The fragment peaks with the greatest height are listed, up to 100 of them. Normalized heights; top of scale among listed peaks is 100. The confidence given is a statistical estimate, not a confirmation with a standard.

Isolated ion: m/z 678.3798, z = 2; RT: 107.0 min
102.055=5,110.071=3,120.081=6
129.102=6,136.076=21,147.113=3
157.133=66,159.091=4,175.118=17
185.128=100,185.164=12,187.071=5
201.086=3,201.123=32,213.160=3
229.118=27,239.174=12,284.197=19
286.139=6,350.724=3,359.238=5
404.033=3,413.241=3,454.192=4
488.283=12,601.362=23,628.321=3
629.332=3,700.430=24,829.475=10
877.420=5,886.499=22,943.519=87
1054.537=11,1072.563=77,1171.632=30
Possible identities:
1. ALVEGGEVIEALR, 0.99
PTMs: none | Precursor mass error: -0.4 ppm | Bonds covered: 10 of 12 | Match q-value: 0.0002
Marked peaks: 175.118 y1, 359.238 y3, 488.283 y4, 601.362 y5, 700.430 y6, 350.724 y6++, 829.475 y7, 886.499 y8, 943.519 y9, 1072.563 y10, 1171.632 y11, 185.128 b2, 284.197 b3, 413.241 b4, 1054.537 y10-H2O, 157.133 a2, 185.164 internal-LV-CO, 187.071 internal-EG, 201.086 internal-EA, 201.123 internal-VE-CO, 213.160 internal-LV, 229.118 internal-VE, 286.139 internal-VEG, 102.055 immonium E

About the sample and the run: Cleaved with trypsin. Instrument and fragmentation method: Q Exactive HF, HCD.